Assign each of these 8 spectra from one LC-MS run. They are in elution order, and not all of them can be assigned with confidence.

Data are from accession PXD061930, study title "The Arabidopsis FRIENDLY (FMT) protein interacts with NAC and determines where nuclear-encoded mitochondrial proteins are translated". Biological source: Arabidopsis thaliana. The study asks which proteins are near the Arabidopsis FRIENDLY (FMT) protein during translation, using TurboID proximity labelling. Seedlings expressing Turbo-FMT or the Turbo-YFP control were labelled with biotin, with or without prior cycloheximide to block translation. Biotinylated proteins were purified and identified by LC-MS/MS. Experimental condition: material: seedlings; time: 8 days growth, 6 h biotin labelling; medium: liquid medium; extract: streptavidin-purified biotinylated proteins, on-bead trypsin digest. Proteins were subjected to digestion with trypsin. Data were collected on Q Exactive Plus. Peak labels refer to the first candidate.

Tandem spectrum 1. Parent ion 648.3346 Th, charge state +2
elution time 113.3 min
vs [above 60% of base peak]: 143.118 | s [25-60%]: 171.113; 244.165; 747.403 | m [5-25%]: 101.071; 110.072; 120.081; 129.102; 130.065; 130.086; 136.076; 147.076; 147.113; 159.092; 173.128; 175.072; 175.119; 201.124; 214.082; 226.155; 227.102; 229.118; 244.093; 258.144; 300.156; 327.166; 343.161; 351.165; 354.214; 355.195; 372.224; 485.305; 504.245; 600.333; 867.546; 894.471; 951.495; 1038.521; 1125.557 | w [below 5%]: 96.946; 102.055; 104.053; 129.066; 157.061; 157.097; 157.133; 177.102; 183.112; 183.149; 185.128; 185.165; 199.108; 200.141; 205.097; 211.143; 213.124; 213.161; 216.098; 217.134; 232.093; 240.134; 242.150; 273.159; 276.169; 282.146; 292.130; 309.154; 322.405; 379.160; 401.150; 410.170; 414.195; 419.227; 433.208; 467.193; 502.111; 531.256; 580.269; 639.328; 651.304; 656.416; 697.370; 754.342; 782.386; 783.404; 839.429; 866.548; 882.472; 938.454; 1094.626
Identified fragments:
  147.113 y1 +K
  244.165 y2 +P
  372.224 y3 +Q
  485.305 y4 +L
  600.333 y5 +D
  747.403 y6 +F
  894.471 y7 +F
  951.495 y8 +G
  1038.521 y9 +S
  1125.557 y10 +S
  171.113 b2 +GI
  258.144 b3 +S
  129.102 y1-18
  130.086 y1-17
  226.155 y2-18
  354.214 y3-18
  355.195 y3-17
  240.134 b3-18
  327.166 b4-18
  531.256 b6-18
  143.118 a2
  639.328 prec-18^2
  147.076 int. SS-28
  157.061 int. SS-18
  173.128 int. IS-28
  175.072 int. SS
  177.102 int. GF-28
  183.112 int. IS-18
  201.124 int. IS
  205.097 int. GF
  214.082 int. SSG-18
  229.118 int. DL
  232.093 int. SSG
  242.150 int. LQ
  292.130 int. SGF
  379.160 int. SSGF
  410.170 int. FFD
  467.193 int. GFFD
  504.245 int. FDLQ
  101.071 immonium Q
  120.081 immonium F
Potential peptides:
  GISSGFFDLQPK	0.99
PTMs: none
Elemental formula: C60H90N14O18
Backbone bonds with an ion: 10 of 11

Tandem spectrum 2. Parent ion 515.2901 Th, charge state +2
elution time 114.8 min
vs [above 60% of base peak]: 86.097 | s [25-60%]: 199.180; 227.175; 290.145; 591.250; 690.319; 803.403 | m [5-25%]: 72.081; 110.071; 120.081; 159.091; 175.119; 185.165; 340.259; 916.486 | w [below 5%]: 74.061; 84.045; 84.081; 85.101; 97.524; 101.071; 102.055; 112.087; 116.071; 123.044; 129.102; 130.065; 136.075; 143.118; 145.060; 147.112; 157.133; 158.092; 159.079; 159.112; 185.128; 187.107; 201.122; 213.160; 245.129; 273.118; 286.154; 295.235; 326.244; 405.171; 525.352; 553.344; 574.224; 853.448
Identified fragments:
  175.119 y1 +R
  290.145 y2 +D
  405.171 y3 +D
  591.250 y4 +W
  690.319 y5 +V
  803.403 y6 +L
  916.486 y7 +L
  227.175 b2 +LL
  340.259 b3 +L
  158.092 y1-17
  273.118 y2-17
  574.224 y4-17
  199.180 a2
  185.165 int. LV-28
  213.160 int. LV
  286.154 int. VW
  326.244 int. LLV
  72.081 immonium V
  86.097 immonium L/I
  112.087 immonium R-17
  159.091 immonium W
Potential peptides:
  LLLVWDDR	0.80
  ILLVWDDR	0.20
I/L variants: identical fragment masses.

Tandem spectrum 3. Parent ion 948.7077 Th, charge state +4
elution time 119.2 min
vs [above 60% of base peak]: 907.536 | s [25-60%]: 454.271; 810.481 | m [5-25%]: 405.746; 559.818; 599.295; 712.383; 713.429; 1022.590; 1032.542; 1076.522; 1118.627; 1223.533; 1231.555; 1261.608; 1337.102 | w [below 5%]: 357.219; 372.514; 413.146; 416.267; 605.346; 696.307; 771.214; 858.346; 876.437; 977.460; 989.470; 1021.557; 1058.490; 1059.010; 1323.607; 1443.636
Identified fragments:
  416.267 y3 +LQR
  713.429 y6 +PSL
  357.219 y6^2
  810.481 y7 +P
  405.746 y7^2
  907.536 y8 +P
  454.271 y8^2
  1118.627 y10 +PN
  559.818 y10^2
  599.295 b5
  712.383 b6 +L
  989.470 b8 +YN
  1076.522 b9 +S
  1058.490 b18^2
  1231.555 b22^2
  1337.102 b24^2 +PN
Potential peptides:
  SINFHLYNSPSPESEIHYSGSDPNPNPPPSLLQR as its M+1 isotope	0.90
PTMs: none
Elemental formula: C168H248N46O55
Backbone bonds with an ion: 11 of 33

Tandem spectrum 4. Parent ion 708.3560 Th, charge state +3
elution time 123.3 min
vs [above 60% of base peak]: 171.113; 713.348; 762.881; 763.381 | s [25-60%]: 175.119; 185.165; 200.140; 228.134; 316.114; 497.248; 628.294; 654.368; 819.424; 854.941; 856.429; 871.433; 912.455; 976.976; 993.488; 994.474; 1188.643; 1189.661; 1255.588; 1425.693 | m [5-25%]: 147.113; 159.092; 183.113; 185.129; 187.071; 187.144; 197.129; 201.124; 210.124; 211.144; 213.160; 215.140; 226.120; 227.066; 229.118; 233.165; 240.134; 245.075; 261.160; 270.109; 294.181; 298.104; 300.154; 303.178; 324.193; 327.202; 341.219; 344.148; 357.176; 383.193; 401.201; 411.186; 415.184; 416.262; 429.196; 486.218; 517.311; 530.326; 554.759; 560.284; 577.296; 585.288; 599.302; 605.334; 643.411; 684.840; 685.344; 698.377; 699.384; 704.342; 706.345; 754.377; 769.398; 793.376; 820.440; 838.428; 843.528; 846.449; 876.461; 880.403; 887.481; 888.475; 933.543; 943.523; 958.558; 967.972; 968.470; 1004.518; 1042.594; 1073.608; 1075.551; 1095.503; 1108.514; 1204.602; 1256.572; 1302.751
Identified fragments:
  175.119 y1 +R
  303.178 y2 +Q
  416.262 y3 +L
  517.311 y4 +T
  654.368 y5 +H
  769.398 y6 +D
  856.429 y7 +S
  993.488 y8 +H
  497.248 y8^2
  1108.514 y9 +D
  554.759 y9^2
  1255.588 y10 +F
  628.294 y10^2
  684.840 y11^2 +L
  1425.693 y12 +G
  713.348 y12^2
  762.881 y13^2 +V
  819.424 y14^2 +L
  854.941 y15^2 +A
  912.455 y16^2 +D
  976.976 y17^2 +E
  171.113 b2 +AV
  300.154 b3 +E
  415.184 b4 +D
  486.218 b5 +A
  599.302 b6 +L
  698.377 b7 +V
  838.428 y7-18
  704.342 y12-18^2
  754.377 y13-17^2
  967.972 y17-18^2
  968.470 y17-17^2
  185.129 int. AL
  185.165 int. LV-28
  187.071 int. DA
  187.144 int. TL-28
  197.129 int. TL-18
  201.124 int. VE-28
  213.160 int. LV
  215.140 int. TL
  227.066 int. ED-18
  229.118 int. VE
  233.165 int. LF-28
  245.075 int. ED
  261.160 int. LF
  298.104 int. EDA-18
  316.114 int. EDA
  341.219 int. ALVG
  344.148 int. VED
  429.196 int. EDAL
  685.344 y11^2 13C
  763.381 y13^2 13C
Potential peptides:
  AVEDALVGLFDHSDHTLQR	0.99
PTMs: none
Elemental formula: C92H143N27O31
Backbone bonds with an ion: 17 of 18

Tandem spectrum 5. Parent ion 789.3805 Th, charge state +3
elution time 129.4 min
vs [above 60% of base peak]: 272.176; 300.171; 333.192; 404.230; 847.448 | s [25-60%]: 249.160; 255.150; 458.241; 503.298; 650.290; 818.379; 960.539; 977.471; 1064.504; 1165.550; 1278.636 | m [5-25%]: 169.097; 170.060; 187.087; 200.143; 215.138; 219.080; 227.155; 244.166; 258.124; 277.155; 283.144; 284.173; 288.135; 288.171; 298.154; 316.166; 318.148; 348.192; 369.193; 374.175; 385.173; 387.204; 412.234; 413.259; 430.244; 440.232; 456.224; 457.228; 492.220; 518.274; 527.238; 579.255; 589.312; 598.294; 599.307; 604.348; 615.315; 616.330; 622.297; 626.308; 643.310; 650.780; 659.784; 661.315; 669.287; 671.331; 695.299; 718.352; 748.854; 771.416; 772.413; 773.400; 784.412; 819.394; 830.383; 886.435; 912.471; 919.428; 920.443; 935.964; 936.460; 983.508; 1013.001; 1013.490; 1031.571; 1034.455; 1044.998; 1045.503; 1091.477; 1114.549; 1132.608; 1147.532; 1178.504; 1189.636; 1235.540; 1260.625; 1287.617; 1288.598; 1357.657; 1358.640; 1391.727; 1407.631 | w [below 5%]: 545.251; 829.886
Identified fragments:
  284.173 y2 +HK
  412.234 y3 +Q
  671.331 y5 +MQ
  784.412 y6 +I
  912.471 y8 +GA
  983.508 y9 +A
  1114.549 y10 +M
  277.155 b2 +YL
  348.192 b3 +A
  249.160 a2
Potential peptides:
  YLAM(ox)VLYHAGDMAGAIMQQHK as its M+2 isotope	0.80

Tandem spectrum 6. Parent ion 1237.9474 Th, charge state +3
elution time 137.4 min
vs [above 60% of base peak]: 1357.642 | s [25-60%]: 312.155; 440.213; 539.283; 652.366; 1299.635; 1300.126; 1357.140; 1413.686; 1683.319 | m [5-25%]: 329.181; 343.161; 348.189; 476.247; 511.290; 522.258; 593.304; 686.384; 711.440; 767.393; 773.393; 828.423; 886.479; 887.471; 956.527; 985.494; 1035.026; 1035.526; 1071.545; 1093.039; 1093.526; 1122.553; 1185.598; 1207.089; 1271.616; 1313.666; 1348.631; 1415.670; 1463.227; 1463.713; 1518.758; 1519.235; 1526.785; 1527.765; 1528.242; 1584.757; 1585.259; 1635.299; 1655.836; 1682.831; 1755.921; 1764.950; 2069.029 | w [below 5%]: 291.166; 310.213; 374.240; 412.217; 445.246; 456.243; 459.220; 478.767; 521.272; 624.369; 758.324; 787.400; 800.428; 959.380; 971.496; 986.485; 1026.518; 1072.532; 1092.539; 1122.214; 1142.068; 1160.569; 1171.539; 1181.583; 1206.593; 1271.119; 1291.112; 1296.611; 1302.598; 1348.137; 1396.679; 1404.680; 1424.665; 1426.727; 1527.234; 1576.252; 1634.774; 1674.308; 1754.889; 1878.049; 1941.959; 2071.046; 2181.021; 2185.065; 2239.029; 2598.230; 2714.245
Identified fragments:
  291.166 y3 +GSK
  476.247 y5 +QG
  686.384 y7 +PI
  800.428 y8 +N
  956.527 y9 +R
  478.767 y9^2
  1071.545 y10 +D
  1185.598 y11 +N
  593.304 y11^2
  1526.785 y14 +ILD
  1655.836 y15 +E
  828.423 y15^2
  1754.889 y16 +V
  2069.029 y18 +QW
  1035.026 y18^2
  1092.539 y19^2 +D
  1142.068 y20^2 +V
  1206.593 y21^2 +E
  1271.119 y22^2 +E
  2598.230 y23 +G
  1299.635 y23^2
  1357.140 y24^2 +N(deam)
  1463.227 y26^2 +VI
  1527.234 y27^2 +Q
  1584.757 y28^2 +D
  1122.214 y30^3 +PV
  348.189 b3 +AYI
  445.246 b4 +P
  787.400 b7 +VDQ
  886.479 b8 +V
  1682.831 b29^2
  459.220 y5-17
  1396.679 y13-17
  1026.518 y18-17^2
  1291.112 y23-17^2
  1348.137 y24-18^2
  1348.631 y24-17^2
  1404.680 y25-18^2
  1576.252 y28-17^2
  1674.308 b29-17^2
  310.213 int. IPV
  312.155 int. PVD
  343.161 int. VDQ
  440.213 int. PVDQ
  456.243 int. DQVI
  539.283 int. PVDQV
  652.366 int. PVDQVI
  1035.526 y18^2 13C
  1093.039 y19^2 13C
  1122.553 y30^3 13C
  1207.089 y21^2 13C
  1271.616 y22^2 13C
  1300.126 y23^2 13C
  1357.642 y24^2 13C
  1585.259 y28^2 13C
Potential peptides:
  AYIPVDQVIN(deam)GEEVDQWVEILDNDRNPIQGGSK	0.95
PTMs: deamidation on N10
Elemental formula: C162H251N43O57
Backbone bonds with an ion: 24 of 32

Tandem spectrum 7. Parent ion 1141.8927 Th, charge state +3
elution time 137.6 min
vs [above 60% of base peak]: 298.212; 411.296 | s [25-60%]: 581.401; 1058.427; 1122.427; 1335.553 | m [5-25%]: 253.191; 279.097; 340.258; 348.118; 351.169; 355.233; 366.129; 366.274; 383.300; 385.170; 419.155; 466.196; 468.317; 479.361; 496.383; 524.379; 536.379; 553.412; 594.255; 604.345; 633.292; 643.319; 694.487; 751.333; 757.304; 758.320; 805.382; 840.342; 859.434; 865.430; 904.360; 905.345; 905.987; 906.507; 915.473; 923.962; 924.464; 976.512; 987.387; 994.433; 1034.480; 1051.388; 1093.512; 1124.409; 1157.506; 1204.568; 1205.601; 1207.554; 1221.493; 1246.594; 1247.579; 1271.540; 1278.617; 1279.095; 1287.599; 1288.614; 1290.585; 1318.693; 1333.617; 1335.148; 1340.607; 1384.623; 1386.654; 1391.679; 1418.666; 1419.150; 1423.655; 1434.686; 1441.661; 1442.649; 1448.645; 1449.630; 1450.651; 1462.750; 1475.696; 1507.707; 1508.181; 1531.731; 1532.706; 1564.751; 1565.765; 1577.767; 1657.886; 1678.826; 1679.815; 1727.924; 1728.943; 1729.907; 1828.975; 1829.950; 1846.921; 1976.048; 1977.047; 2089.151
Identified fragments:
  351.169 y3 +M(ox)GK
  466.196 y4 +D
  594.255 y5 +Q
  1051.388 y8 +MM(diox)Y
  1122.427 y9 +A
  1221.493 y10 +V
  1450.651 y27^2
  298.212 b3 +ALL
  411.296 b4 +L
  524.379 b5 +L
  581.401 b6 +G
  694.487 b7 +L
  1727.924 b18
  1828.975 b19 +T
  1976.048 b20 +F
  987.387 y8-64
  1058.427 y9-64
  1271.540 y11-64
  1384.623 y12-64
  905.987 b19-18^2
  383.300 a4
  496.383 a5
  340.258 int. LLL
  1977.047 b20 13C
Potential peptides:
  ALLLLGLSSGPDHPDVAATFINVAMM(diox)YQDM(ox)GK	0.65
  ALLLLGLSSGPDHPDVAATFINVAM(diox)MYQDM(ox)GK	0.25
Too few site-determining ions to place the modification firmly.

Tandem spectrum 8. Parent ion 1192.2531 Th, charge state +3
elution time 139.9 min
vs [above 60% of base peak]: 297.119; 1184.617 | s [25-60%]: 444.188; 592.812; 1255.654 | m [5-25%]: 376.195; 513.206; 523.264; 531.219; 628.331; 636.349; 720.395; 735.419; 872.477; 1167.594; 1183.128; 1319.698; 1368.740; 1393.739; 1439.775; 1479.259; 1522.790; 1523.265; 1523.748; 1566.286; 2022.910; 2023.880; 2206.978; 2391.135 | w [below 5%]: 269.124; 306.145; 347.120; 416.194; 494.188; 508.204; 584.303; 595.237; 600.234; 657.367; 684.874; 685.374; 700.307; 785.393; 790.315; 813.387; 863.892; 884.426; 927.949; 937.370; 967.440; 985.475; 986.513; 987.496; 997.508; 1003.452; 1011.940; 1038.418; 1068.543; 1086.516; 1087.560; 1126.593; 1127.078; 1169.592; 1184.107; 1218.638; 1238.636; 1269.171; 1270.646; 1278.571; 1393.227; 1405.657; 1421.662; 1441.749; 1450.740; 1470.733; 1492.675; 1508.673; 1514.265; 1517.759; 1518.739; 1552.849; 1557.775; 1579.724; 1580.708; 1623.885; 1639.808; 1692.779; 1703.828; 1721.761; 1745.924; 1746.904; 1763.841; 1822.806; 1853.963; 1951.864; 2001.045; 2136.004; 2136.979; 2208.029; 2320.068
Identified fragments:
  376.195 y3 +SNR
  523.264 y4 +F
  636.349 y5 +L
  735.419 y6 +V
  872.477 y7 +H
  986.513 y8 +N
  1087.560 y9 +T
  1184.617 y10 +P
  592.812 y10^2
  1255.654 y11 +A
  628.331 y11^2
  1368.740 y12 +L
  684.874 y12^2
  1439.775 y13 +A
  720.395 y13^2
  1552.849 y14 +I
  1623.885 y15 +A
  1853.963 y17 +TE
  2001.045 y18 +F
  1126.593 y20^2 +NH
  1183.128 y21^2 +I
  1218.638 y22^2 +A
  1269.171 y23^2 +T
  1319.698 y24^2 +T
  1393.227 y25^2 +F
  1450.740 y26^2 +D
  1479.259 y27^2 +G
  1522.790 y28^2 +S
  1566.286 y29^2 +S
  1639.808 y30^2 +F
  297.119 b4
  444.188 b5 +F
  531.219 b6 +S
  790.315 b9 +SGD
  937.370 b10 +F
  1038.418 b11 +T
  1721.761 b17
  1822.806 b18 +T
  1951.864 b19 +E
  2022.910 b20 +A
  1011.940 b20^2
  2136.004 b21 +I
  2206.978 b22 +A
  2320.068 b23 +L
  2391.135 b24 +A
  1167.594 y10-17
  584.303 y10-17^2
  1238.636 y11-17
  1441.749 y26-18^2
  1470.733 y27-17^2
  1514.265 y28-17^2
  1557.775 y29-17^2
  513.206 b6-18
  600.234 b7-18
  967.440 b19-18^2
  1517.759 b30-18^2
  269.124 a4
  416.194 a5
  306.145 int. AFS
  347.120 int. SSGD
  685.374 y12^2 13C
  1393.739 y25^2 13C
Potential peptides:
  GN(-nh3)AAFSSGDFTTAINHFTEAIALAPTNHVLFSNR	0.70